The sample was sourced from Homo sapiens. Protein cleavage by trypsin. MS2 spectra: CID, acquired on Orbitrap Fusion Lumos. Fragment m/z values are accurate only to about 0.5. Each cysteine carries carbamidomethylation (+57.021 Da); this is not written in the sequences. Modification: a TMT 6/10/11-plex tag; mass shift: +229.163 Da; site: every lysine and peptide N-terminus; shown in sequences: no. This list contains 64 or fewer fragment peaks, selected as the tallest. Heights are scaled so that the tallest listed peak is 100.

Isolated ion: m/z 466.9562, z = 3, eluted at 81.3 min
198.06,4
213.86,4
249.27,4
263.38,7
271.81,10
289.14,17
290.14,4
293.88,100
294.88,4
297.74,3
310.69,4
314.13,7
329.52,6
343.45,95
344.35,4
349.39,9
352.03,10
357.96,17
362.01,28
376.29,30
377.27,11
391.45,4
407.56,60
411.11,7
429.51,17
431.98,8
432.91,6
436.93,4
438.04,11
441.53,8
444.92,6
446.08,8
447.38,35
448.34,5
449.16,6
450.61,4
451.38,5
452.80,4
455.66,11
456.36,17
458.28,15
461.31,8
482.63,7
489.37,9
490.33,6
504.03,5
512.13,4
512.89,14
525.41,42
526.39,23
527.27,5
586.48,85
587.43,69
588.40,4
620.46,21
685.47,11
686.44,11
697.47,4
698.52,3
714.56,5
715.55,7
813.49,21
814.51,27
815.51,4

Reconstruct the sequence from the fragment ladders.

The 3+ precursor at m/z 466.9562 corresponds to a neutral mass of 1397.847 Da.

Stepping through the y ions from the C-terminus, beginning from water plus a proton (19.018):
y1 376.29: +357.27 = K(+229.16)
y2 489.37: +113.08 = L/I
y3 586.48: +97.11 = P
y4 714.56: +128.08 = Q
What remains between the final y ion and the whole peptide (MH+)? 684.29 = residues left unassigned

With a proton (1.007) as the starting point, the b ladder from the N-terminus reads:
b(n) 525.41: +524.40 = residues left unassigned
b(n) 685.47: +160.06 = C(+57.02)
b(n) 813.49: +128.02 = Q
What remains between the final b ion and the whole peptide (MH+, less water)? 567.35 = residues left unassigned

Result: {524.40}CQPLK, incomplete where a mass is shown. Read L as L or I.

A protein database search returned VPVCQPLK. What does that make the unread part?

524.40 = [TMT6plex]-VPV (calculated 524.353)
Calculated mass 1397.847 Da; observed 1397.847 Da.

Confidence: almost certain, 99%
Ion assignments: 293.88 [y3 2+]; 343.45 [b4 2+]; 357.96 [y4 2+]; 376.29 [y1]; 377.27 [y1 isotope]; 407.56 [b5 2+]; 438.04 [y5 2+]; 455.66 [b6 2+]; 461.31 [precursor-H2O 3+]; 489.37 [y2]; 525.41 [b3]; 586.48 [y3]; 685.47 [b4]; 714.56 [y4]; 813.49 [b5]